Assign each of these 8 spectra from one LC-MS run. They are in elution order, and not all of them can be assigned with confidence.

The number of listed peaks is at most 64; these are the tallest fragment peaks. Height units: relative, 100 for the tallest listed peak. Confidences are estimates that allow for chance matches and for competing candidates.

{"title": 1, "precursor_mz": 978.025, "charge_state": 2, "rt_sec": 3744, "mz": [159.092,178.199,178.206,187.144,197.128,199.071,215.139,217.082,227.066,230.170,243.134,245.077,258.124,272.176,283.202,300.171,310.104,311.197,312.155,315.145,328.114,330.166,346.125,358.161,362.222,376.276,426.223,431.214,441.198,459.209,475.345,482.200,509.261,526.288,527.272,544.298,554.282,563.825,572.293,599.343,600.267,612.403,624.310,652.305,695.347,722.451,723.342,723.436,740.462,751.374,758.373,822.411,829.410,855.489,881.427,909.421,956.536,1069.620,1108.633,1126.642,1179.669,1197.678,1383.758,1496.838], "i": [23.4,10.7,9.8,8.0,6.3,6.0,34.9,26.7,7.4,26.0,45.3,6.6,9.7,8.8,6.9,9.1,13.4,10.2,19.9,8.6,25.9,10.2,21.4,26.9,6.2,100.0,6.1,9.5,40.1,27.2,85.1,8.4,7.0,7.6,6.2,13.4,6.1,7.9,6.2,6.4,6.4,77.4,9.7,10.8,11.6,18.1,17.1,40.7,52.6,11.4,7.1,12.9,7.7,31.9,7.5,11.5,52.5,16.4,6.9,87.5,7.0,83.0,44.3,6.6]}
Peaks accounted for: 159.092 -> imm(W), 199.071 -> DT-H2O internal, 215.139 -> a(2)+, 217.082 -> DT internal, 227.066 -> ED-H2O internal, 230.170 -> tag ion, 243.134 -> b(2)+, 245.077 -> ED internal, 258.124 -> WA internal, 272.176 -> LW-CO internal, 300.171 -> LW internal, 315.145 -> WAG internal, 328.114 -> EDT-H2O internal, 330.166 -> a(3)+, 346.125 -> EDT internal, 358.161 -> b(3)+, 376.276 -> y(1)+, 431.214 -> a(4)+, 441.198 -> b(4)-H2O+, 459.209 -> b(4)+, 475.345 -> y(2)+, 482.200 -> TDQH internal, 544.298 -> a(5)+, 554.282 -> b(5)-H2O+, 563.825 -> y(8)++, 572.293 -> b(5)+, 599.343 -> y(9)++, 612.403 -> y(3)+, 722.451 -> y(4)-H2O+, 723.436 -> y(4)-NH3+, 740.462 -> y(4)+, 758.373 -> b(6)+, 829.410 -> b(7)+, 855.489 -> y(5)+, 956.536 -> y(6)+, 1069.620 -> y(7)+, 1108.633 -> y(8)-H2O+, 1126.642 -> y(8)+, 1179.669 -> y(9)-H2O+, 1197.678 -> y(9)+, 1383.758 -> y(10)+, 1496.838 -> y(11)+
Proposed peptides:
#1 LEDTLWAGLTDQHVK[TMT6plex], 99%
Mods: a TMT 6/10/11-plex tag on K15; Share of listed intensity explained: 84%; Measured neutral mass: 1954.035 Da

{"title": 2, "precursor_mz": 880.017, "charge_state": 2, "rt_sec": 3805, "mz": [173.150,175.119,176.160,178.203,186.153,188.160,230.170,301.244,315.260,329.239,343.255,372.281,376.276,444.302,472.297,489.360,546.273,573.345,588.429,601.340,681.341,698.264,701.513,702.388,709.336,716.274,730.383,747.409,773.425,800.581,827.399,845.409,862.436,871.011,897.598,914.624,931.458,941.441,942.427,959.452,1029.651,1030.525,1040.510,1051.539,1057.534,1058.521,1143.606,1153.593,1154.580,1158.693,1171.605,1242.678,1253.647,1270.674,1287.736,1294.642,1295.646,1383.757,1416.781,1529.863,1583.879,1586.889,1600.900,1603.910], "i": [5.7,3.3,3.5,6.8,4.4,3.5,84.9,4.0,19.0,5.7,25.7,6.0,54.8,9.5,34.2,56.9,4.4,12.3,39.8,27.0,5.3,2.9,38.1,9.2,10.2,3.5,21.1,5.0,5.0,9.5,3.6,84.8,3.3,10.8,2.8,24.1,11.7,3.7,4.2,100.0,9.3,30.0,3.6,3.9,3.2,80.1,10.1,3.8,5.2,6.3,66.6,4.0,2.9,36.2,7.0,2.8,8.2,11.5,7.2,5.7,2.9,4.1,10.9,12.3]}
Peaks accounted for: 230.170 -> tag ion, 315.260 -> a(1)+, 343.255 -> b(1)+, 376.276 -> y(1)+, 444.302 -> a(2)+, 472.297 -> b(2)+, 489.360 -> y(2)+, 573.345 -> a(3)+, 588.429 -> y(3)+, 601.340 -> b(3)+, 701.513 -> y(4)+, 702.388 -> a(4)+, 730.383 -> b(4)+, 800.581 -> y(5)+, 827.399 -> b(5)-H2O+, 845.409 -> b(5)+, 871.011 -> parent-H2O++, 897.598 -> y(6)-NH3+, 914.624 -> y(6)+, 931.458 -> a(6)+, 941.441 -> b(6)-H2O+, 942.427 -> b(6)-NH3+, 959.452 -> b(6)+, 1029.651 -> y(7)+, 1030.525 -> a(7)+, 1040.510 -> b(7)-H2O+, 1058.521 -> b(7)+, 1143.606 -> a(8)+, 1153.593 -> b(8)-H2O+, 1154.580 -> b(8)-NH3+, 1158.693 -> y(8)+, 1171.605 -> b(8)+, 1242.678 -> a(9)+, 1253.647 -> b(9)-NH3+, 1270.674 -> b(9)+, 1287.736 -> y(9)+, 1383.757 -> b(10)+, 1416.781 -> y(10)+
Proposed peptides:
#1 [TMT6plex]-LEEEDNVLVLK[TMT6plex], 99%
Mods: a TMT 6/10/11-plex tag on the N-terminus and a TMT 6/10/11-plex tag on K11; Share of listed intensity explained: 88%; Measured neutral mass: 1758.019 Da

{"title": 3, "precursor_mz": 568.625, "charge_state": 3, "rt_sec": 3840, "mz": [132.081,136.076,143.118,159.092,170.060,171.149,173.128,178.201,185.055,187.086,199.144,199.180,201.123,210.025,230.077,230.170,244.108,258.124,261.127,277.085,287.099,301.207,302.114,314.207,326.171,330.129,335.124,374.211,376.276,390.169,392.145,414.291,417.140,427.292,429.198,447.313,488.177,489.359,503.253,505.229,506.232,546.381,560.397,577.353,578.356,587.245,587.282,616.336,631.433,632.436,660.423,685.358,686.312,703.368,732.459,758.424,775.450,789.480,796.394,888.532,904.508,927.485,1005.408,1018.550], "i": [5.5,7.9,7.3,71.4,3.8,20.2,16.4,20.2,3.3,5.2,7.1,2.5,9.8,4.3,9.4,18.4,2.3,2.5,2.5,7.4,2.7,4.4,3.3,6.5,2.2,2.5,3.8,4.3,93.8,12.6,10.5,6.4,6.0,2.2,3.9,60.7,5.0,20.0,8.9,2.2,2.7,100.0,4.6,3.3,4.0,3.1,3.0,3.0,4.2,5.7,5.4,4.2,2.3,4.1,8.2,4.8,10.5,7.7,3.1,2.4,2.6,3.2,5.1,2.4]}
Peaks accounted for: 159.092 -> imm(W), 171.149 -> a(2)+, 199.144 -> b(2)+, 230.077 -> ND internal, 230.170 -> tag ion, 244.108 -> GW internal, 258.124 -> WA internal, 287.099 -> NDG internal, 302.114 -> DW internal, 330.129 -> VDD internal, 376.276 -> y(1)+, 417.140 -> DDW internal, 429.198 -> b(4)+, 488.177 -> DDWA internal, 489.359 -> y(2)+, 546.381 -> y(3)+, 686.312 -> b(6)+, 732.459 -> y(4)+, 789.480 -> y(5)+, 904.508 -> y(6)+, 1018.550 -> y(7)+
Proposed peptides:
#1 VVDDWANDGWGLK[TMT6plex], 99%
Mods: a TMT 6/10/11-plex tag on K13; Share of listed intensity explained: 57%; Measured neutral mass: 1702.853 Da

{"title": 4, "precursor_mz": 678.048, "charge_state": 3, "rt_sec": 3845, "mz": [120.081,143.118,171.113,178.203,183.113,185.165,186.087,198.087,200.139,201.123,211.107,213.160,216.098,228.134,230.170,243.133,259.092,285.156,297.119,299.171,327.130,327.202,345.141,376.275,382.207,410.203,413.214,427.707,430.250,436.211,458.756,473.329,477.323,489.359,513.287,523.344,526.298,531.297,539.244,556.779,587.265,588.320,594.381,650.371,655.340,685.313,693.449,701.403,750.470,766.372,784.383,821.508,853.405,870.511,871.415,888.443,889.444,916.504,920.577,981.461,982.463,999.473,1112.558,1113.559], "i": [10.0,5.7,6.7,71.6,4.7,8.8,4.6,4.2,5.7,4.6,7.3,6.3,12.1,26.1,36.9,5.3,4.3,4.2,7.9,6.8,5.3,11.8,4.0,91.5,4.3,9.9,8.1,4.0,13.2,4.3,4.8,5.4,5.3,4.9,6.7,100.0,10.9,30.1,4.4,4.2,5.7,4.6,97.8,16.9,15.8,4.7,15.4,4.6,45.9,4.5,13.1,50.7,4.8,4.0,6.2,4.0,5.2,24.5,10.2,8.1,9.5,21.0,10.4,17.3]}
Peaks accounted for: 120.081 -> imm(F), 143.118 -> VA-CO internal, 171.113 -> VA internal, 185.165 -> LV-CO internal, 186.087 -> QG internal, 198.087 -> SQ-H2O internal, 200.139 -> a(2)+, 211.107 -> b(2)-NH3+, 213.160 -> LV internal, 216.098 -> SQ internal, 228.134 -> b(2)+, 230.170 -> tag ion, 243.133 -> LE internal, 259.092 -> EE internal, 285.156 -> b(3)+, 299.171 -> GGAL internal, 327.130 -> ESQ-H2O internal, 327.202 -> VAGV internal, 345.141 -> ESQ internal, 376.275 -> y(1)+, 413.214 -> b(5)+, 523.344 -> y(2)+, 526.298 -> b(6)+, 594.381 -> y(3)+, 655.340 -> b(7)+, 693.449 -> y(4)+, 750.470 -> y(5)+, 766.372 -> b(8)-H2O+, 784.383 -> b(8)+, 821.508 -> y(6)+, 853.405 -> b(9)-H2O+, 871.415 -> b(9)+, 920.577 -> y(7)+, 981.461 -> b(10)-H2O+, 982.463 -> b(10)-H2O+ M+1, 999.473 -> b(10)+, 1112.558 -> b(11)+
Proposed peptides:
#1 VQGGALEESQLVAGVAFK[TMT6plex], 99%
Mods: a TMT 6/10/11-plex tag on K18; Share of listed intensity explained: 71%; Measured neutral mass: 2031.122 Da

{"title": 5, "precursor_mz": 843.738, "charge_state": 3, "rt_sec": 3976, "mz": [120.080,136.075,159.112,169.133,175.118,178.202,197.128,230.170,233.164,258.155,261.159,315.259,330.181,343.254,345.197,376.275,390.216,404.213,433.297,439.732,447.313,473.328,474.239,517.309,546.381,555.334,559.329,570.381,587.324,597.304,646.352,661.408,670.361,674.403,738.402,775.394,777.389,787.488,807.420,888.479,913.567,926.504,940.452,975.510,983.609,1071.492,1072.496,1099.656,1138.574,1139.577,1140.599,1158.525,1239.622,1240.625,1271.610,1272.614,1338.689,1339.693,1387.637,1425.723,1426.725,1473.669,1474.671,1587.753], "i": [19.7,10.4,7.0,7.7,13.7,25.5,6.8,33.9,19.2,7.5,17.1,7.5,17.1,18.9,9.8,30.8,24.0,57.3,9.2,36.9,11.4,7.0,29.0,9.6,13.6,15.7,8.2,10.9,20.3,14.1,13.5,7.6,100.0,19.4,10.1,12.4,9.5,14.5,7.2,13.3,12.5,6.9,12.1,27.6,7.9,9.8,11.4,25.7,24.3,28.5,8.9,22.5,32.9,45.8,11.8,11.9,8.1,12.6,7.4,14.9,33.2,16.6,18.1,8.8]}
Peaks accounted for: 136.075 -> imm(Y), 175.118 -> y(1)+, 230.170 -> tag ion, 315.259 -> a(1)+, 343.254 -> b(1)+, 404.213 -> b(5)++, 439.732 -> b(6)++, 555.334 -> b(3)+, 597.304 -> b(9)++, 670.361 -> b(4)+, 807.420 -> b(5)+, 1071.492 -> y(8)-CH4SO+, 1072.496 -> y(8)-CH4SO+ M+1, 1158.525 -> y(9)-CH4SO+, 1271.610 -> y(10)-CH4SO+, 1272.614 -> y(10)-CH4SO+ M+1, 1473.669 -> y(12)-CH4SO+, 1474.671 -> y(12)-CH4SO+ M+1
Proposed peptides:
#1 [TMT6plex]-IPDDHAISDLSM[Oxidation]YNYIEMR selected as M+1, 45%
#2 [TMT6plex]-IPDDHAISDLSMYNYIEM[Oxidation]R selected as M+1, 30%
#3 something unlisted, 25%
The site of the modification is ambiguous.
Measured neutral mass: 2528.192 Da (M+1 peak)

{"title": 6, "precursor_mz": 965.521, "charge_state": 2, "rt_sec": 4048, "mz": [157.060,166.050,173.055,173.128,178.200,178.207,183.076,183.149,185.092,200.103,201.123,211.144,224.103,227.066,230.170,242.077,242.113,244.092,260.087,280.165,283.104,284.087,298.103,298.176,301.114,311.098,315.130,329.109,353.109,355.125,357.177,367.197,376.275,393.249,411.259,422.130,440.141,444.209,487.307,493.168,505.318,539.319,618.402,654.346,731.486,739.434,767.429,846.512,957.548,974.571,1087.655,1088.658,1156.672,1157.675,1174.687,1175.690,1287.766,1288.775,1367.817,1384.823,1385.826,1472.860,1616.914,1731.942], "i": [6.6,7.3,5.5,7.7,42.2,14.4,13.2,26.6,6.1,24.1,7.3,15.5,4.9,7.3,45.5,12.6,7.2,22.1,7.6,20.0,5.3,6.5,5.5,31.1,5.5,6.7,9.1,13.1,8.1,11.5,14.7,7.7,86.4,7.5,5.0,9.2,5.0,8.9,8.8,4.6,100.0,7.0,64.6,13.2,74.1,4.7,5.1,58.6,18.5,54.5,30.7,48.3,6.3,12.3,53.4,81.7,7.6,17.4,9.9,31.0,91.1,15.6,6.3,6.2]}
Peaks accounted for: 173.055 -> DG internal, 173.128 -> LS-CO internal, 183.076 -> b(2)-NH3+, 183.149 -> PL-CO internal, 185.092 -> SP internal, 200.103 -> b(2)+, 201.123 -> LS internal, 211.144 -> PL internal, 230.170 -> tag ion, 242.077 -> DGS-H2O internal, 244.092 -> QD internal, 260.087 -> DGS internal, 280.165 -> SPL-H2O internal, 298.103 -> b(3)-NH3+, 298.176 -> SPL internal, 301.114 -> QDG internal, 315.130 -> b(3)+, 355.125 -> b(4)-NH3+, 357.177 -> LQD internal, 376.275 -> y(1)+, 411.259 -> PLSL internal, 444.209 -> SLQD internal, 487.307 -> y(2)-H2O+, 505.318 -> y(2)+, 539.319 -> PLSLQ internal, 618.402 -> y(3)+, 654.346 -> PLSLQD internal, 731.486 -> y(4)+, 846.512 -> y(5)+, 957.548 -> y(6)-NH3+, 974.571 -> y(6)+, 1087.655 -> y(7)+, 1156.672 -> y(8)-H2O+, 1174.687 -> y(8)+, 1287.766 -> y(9)+, 1384.823 -> y(10)+
Proposed peptides:
#1 AQDGSSPLSLQDLIEK[TMT6plex], 99%
Mods: a TMT 6/10/11-plex tag on K16; Share of listed intensity explained: 67%; Measured neutral mass: 1929.027 Da

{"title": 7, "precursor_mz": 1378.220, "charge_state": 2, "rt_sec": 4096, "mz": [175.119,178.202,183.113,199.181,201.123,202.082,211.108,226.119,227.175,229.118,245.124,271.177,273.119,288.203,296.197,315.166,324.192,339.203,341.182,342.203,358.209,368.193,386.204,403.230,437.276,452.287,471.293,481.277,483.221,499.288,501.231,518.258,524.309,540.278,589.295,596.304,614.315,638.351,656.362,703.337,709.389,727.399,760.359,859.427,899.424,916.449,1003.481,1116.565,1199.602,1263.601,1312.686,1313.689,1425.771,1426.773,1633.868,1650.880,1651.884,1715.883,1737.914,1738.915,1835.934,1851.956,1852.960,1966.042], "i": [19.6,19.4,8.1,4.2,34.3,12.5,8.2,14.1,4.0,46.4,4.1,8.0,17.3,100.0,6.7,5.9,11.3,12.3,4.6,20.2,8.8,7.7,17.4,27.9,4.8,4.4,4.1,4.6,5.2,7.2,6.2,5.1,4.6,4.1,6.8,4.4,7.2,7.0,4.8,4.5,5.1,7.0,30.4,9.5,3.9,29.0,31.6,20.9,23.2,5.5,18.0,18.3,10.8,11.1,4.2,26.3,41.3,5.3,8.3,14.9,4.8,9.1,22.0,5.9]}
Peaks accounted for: 175.119 -> y(1)+, 199.181 -> IL-CO internal, 201.123 -> a(2)+, 202.082 -> NS internal, 211.108 -> b(2)-H2O+, 226.119 -> PQ internal, 227.175 -> IL internal, 229.118 -> b(2)+, 271.177 -> y(2)-NH3+, 273.119 -> SGGA internal, 288.203 -> y(2)+, 315.166 -> INS internal, 324.192 -> b(3)-H2O+, 339.203 -> PQL internal, 342.203 -> b(3)+, 386.204 -> y(3)-NH3+, 403.230 -> y(3)+, 437.276 -> b(4)-H2O+, 452.287 -> PQLL internal, 501.231 -> y(4)-NH3+, 518.258 -> y(4)+, 524.309 -> b(5)-H2O+, 589.295 -> y(5)+, 638.351 -> b(7)-H2O+, 656.362 -> b(7)+, 703.337 -> y(6)+, 709.389 -> b(8)-H2O+, 727.399 -> b(8)+, 760.359 -> y(7)+, 859.427 -> y(8)+, 899.424 -> y(9)-NH3+, 916.449 -> y(9)+, 1003.481 -> y(10)+, 1116.565 -> y(11)+, 1199.602 -> y(12)-CH4SO+, 1263.601 -> y(12)+, 1312.686 -> y(13)-CH4SO+, 1313.689 -> y(26)++, 1425.771 -> y(14)-CH4SO+, 1426.773 -> y(14)-CH4SO+ M+1, 1650.880 -> y(16)-CH4SO+, 1651.884 -> y(16)-CH4SO+ M+1, 1737.914 -> y(17)-CH4SO+, 1738.915 -> y(17)-CH4SO+ M+1, 1851.956 -> y(18)-CH4SO+
Proposed peptides:
#1 EVILSGGAINSPQLLM[Oxidation]LSGVGNADDLR, 99%
Mods: oxidation on M16; Share of listed intensity explained: 84%; Measured neutral mass: 2754.425 Da

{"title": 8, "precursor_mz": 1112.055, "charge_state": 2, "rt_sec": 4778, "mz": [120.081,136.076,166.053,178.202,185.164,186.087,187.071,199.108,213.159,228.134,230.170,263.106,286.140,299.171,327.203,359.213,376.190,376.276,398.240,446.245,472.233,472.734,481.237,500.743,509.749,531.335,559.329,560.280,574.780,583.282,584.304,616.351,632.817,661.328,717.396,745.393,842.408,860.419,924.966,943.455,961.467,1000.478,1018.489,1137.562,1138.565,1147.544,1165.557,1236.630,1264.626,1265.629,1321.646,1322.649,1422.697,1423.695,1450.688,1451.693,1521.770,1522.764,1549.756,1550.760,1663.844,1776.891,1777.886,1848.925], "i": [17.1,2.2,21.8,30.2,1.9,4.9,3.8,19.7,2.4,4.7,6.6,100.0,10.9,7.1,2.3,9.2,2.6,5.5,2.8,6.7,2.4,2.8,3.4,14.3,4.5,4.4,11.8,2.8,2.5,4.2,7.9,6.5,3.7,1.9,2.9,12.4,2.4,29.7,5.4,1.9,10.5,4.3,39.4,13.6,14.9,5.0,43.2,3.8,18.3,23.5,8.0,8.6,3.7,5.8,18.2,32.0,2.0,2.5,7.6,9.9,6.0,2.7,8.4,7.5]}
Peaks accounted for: 120.081 -> imm(F), 166.053 -> y(1)+, 185.164 -> VL-CO internal, 186.087 -> NA internal, 187.071 -> GE internal, 199.108 -> y(2)-CH4SO+, 213.159 -> VL internal, 228.134 -> LN internal, 230.170 -> tag ion, 263.106 -> y(2)+, 286.140 -> VGE internal, 299.171 -> LNA internal, 327.203 -> VLN internal, 359.213 -> b(1)+, 376.190 -> y(3)+, 398.240 -> VLNA internal, 446.245 -> b(2)+, 531.335 -> a(3)+, 559.329 -> b(3)+, 616.351 -> b(4)+, 717.396 -> a(5)+, 745.393 -> b(5)+, 842.408 -> b(6)-H2O+, 860.419 -> b(6)+, 943.455 -> b(7)-H2O+, 961.467 -> b(7)+, 1000.478 -> b(8)-H2O+, 1018.489 -> b(8)+, 1137.562 -> a(9)+, 1138.565 -> a(9)+ M+1, 1147.544 -> b(9)-H2O+, 1165.557 -> b(9)+, 1236.630 -> a(10)+, 1264.626 -> b(10)+, 1265.629 -> b(10)+ M+1, 1321.646 -> b(11)+, 1322.649 -> b(11)+ M+1, 1422.697 -> a(12)+, 1423.695 -> a(12)+ M+1, 1450.688 -> b(12)+, 1451.693 -> b(12)+ M+1, 1521.770 -> a(13)+, 1522.764 -> a(13)+ M+1, 1549.756 -> b(13)+, 1550.760 -> b(13)+ M+1, 1776.891 -> b(15)+
Proposed peptides:
#1 [TMT6plex]-ESLGEDTGFVGEVLNAIPM[Oxidation], 95%
Mods: a TMT 6/10/11-plex tag on the N-terminus and oxidation on M19; Share of listed intensity explained: 83%; Measured neutral mass: 2222.095 Da

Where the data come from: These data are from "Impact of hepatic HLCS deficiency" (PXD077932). The sample was sourced from Mus musculus. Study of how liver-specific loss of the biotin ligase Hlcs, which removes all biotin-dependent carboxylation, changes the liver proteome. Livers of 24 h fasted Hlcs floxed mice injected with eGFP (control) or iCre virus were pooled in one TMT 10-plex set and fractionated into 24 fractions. Cleaved with trypsin. Recorded with HCD fragmentation (instrument: Orbitrap Fusion Lumos).